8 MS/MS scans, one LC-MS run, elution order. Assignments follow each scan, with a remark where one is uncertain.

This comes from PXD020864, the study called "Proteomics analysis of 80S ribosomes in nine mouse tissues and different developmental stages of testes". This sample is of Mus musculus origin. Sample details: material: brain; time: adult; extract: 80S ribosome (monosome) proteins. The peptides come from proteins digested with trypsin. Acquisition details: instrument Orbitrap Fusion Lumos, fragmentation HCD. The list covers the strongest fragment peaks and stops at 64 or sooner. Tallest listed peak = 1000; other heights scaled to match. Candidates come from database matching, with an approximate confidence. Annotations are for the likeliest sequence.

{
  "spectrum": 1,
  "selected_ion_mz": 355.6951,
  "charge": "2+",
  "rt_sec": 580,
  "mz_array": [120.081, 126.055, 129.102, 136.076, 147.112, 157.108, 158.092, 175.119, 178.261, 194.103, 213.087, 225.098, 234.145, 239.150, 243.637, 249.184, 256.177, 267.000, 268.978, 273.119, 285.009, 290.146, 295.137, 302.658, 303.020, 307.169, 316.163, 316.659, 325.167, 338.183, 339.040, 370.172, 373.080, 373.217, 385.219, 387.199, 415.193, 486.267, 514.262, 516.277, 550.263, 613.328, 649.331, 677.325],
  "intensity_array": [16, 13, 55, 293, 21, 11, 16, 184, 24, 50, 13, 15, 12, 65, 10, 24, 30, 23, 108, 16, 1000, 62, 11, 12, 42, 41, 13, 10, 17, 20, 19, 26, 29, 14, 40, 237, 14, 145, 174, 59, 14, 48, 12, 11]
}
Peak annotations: y1 at 147.112 | y5 at 516.277 | y6 at 613.328 | y6²⁺ at 307.169 | y1-H2O at 129.102
Peptide call: PPPSQGK
Estimated confidence: 50%
Runners-up: something else (50%)
Observed mass: 709.376 Da

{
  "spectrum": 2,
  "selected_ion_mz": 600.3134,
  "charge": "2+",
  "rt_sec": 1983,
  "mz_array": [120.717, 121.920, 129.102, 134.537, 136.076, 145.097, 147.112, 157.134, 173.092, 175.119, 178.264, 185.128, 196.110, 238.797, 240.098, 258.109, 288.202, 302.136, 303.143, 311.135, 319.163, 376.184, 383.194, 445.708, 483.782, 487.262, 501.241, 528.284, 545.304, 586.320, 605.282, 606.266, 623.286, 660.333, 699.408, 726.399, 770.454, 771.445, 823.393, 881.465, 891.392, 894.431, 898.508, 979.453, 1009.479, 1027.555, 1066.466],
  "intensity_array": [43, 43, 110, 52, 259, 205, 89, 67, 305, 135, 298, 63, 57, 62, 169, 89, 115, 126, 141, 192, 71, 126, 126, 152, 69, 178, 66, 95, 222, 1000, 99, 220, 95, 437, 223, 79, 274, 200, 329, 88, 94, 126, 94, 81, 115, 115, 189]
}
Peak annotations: y1 at 147.112 | y3 at 319.163 | y4 at 376.184 | y6 at 586.320 | y7 at 699.408 | y8 at 770.454 | y9 at 898.508 | y10 at 1027.555 | b2 at 173.092 | b3 at 302.136 | b9 at 881.465 | y1-H2O at 129.102 | a2 at 145.097 | int PLGN(+0.98) at 383.194
Peptide call: TAEQALPLGN(+0.98)GK
Estimated confidence: 90%
Runners-up: -
PTMs: deamidation on N10
Share of listed intensity explained: 39%
Organism: Mus musculus
Observed mass: 1198.612 Da
Residues whose order the peaks leave open: T1-A2, P7-L8, N10-G11

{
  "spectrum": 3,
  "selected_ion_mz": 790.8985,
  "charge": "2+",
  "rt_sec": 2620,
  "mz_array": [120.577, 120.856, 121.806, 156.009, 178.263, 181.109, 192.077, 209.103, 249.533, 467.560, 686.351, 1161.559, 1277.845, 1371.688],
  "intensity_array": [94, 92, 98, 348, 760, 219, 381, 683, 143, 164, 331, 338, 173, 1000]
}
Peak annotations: y10 at 1161.559 | y12 at 1371.688 | y12²⁺ at 686.351 | b2 at 209.103 | a2 at 181.109
Peptide call: AHPLSQSFSSYSIR at M+1
Estimated confidence: 60%
Runners-up: something else (40%)
Observed mass: 1579.782 Da (M+1 peak)

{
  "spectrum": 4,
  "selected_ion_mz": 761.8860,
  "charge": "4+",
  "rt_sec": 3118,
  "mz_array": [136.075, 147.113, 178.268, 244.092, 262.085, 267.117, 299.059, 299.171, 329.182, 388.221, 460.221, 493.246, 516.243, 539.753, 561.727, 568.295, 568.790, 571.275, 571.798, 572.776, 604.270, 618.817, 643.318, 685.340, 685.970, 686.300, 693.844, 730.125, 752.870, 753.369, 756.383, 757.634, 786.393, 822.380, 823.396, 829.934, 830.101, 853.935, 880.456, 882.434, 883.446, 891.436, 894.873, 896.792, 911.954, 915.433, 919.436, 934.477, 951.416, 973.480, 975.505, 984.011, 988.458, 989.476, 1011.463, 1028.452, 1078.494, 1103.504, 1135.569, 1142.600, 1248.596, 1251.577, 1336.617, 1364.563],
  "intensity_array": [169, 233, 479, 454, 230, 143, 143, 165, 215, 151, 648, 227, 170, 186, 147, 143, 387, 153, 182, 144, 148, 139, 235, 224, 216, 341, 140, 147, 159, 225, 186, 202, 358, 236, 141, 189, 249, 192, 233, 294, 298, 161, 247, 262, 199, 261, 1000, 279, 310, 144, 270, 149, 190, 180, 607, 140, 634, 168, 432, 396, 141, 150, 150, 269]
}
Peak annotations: y1 at 147.113 | y4 at 493.246 | y7 at 786.393 | y8 at 915.433 | y9 at 1078.494 | y9²⁺ at 539.753 | y11 at 1248.596 | y15²⁺ at 829.934 | y16²⁺ at 880.456 | y24³⁺ at 896.792 | b3 at 244.092 | b9 at 882.434 | b12²⁺ at 643.318 | b13²⁺ at 693.844 | b18²⁺ at 934.477 | b19²⁺ at 984.011 | b13-NH3²⁺ at 685.340 | b19-NH3²⁺ at 975.505 | p-NH3⁴⁺ at 757.634 | int INA at 299.171 | Y immonium at 136.075
Peptide call: GADINAPDKH(+15.99)HITPLLSAVYEGHVSC(+57.02)VK
Estimated confidence: 15%
Runners-up: GADINAPDKHH(+15.99)ITPLLSAVYEGHVSC(+57.02)VK (15%); GADINAP(+15.99)DKHHITPLLSAVYEGHVSC(+57.02)VK (5%); something else (65%)
Observed mass: 3043.515 Da

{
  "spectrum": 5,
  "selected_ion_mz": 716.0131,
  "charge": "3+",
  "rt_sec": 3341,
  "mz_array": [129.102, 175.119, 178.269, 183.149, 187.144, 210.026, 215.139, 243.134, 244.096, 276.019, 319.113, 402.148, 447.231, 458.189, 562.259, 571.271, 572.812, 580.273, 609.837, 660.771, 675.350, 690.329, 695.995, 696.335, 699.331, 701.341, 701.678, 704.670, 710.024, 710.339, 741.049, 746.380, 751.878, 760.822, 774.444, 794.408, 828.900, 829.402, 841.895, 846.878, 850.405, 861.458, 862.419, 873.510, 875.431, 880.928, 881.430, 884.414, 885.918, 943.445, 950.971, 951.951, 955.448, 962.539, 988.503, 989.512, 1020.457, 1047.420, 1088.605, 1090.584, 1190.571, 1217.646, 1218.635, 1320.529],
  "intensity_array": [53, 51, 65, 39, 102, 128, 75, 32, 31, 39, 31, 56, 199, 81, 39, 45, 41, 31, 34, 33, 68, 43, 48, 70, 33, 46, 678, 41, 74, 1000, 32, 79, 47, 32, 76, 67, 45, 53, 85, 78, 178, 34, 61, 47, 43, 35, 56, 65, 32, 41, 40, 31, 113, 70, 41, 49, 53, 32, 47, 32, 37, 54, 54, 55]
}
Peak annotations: y1 at 175.119 | y4 at 447.231 | y5 at 562.259 | y6 at 675.350 | y7 at 746.380 | y8 at 875.431 | y9 at 988.503 | y10²⁺ at 572.812 | y13²⁺ at 751.878 | y15²⁺ at 880.928 | b13²⁺ at 850.405 | b14²⁺ at 885.918 | b13-NH3²⁺ at 841.895 | p-H2O³⁺ at 710.024 | p-NH3³⁺ at 710.339 | y15²⁺ 13C at 881.430 | y9 13C at 989.512
Peptide call: (+43.01)-WREEQTERLEALDANSR
Estimated confidence: 80%
Runners-up: something else (20%)
Observed mass: 2145.017 Da

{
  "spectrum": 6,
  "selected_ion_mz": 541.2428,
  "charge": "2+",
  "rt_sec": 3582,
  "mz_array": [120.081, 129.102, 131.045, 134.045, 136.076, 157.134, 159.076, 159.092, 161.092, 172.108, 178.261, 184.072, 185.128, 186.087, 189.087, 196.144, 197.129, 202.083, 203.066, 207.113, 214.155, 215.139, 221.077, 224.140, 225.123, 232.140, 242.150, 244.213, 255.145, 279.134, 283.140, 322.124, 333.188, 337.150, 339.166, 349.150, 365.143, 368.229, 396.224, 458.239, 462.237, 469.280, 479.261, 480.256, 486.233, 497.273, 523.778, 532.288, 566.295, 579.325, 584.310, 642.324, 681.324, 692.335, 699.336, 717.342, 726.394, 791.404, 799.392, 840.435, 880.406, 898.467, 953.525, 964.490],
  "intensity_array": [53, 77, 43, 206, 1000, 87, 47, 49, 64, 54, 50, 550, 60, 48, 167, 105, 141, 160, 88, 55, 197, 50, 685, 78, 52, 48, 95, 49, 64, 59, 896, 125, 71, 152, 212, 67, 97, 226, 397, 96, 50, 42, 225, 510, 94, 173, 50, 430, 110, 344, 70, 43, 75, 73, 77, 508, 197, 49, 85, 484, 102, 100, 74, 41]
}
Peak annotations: none made
Peptide call: unassigned
Observed mass: 1080.471 Da

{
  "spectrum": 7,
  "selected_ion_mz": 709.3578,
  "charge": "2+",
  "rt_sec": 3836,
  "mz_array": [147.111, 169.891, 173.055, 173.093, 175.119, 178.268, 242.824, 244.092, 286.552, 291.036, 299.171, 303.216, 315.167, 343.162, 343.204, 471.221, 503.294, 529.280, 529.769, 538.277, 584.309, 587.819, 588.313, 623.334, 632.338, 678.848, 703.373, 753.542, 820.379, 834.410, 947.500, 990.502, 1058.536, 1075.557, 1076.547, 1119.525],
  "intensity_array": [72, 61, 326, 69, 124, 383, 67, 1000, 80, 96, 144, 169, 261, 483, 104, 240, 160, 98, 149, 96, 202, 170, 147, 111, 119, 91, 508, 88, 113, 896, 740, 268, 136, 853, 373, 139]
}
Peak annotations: y1 at 175.119 | y2 at 303.216 | y4 at 503.294 | y5 at 632.338 | y6 at 703.373 | y7 at 834.410 | y8 at 947.500 | y9 at 1075.557 | y9²⁺ at 538.277 | y10²⁺ at 587.819 | y11²⁺ at 623.334 | b1 at 173.055 | b2 at 244.092 | b3 at 343.162 | b4 at 471.221 | b5 at 584.309 | y9-NH3 at 1058.536 | y9-H2O²⁺ at 529.280 | y9-NH3²⁺ at 529.769 | a3 at 315.167 | int AVQ at 299.171
Peptide call: (+43.01)-EAVQLMAEAEKR
Estimated confidence: 90%
Runners-up: -
PTMs: carbamylation on the N-terminus
Share of listed intensity explained: 76%
Organism: Mus musculus
Observed mass: 1416.701 Da
Residues whose order the peaks leave open: A9-E10

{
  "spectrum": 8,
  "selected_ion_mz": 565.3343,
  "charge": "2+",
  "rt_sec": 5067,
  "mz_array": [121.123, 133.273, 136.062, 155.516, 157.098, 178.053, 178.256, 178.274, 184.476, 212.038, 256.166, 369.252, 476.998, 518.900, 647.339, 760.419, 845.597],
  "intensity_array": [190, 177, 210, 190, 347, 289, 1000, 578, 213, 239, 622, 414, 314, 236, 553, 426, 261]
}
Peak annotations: y6 at 760.419 | b3 at 256.166 | b4 at 369.252
Peptide call: AALLERSRGR at M+1
Estimated confidence: 35%
Runners-up: something else (65%)
Observed mass: 1128.654 Da (M+1 peak)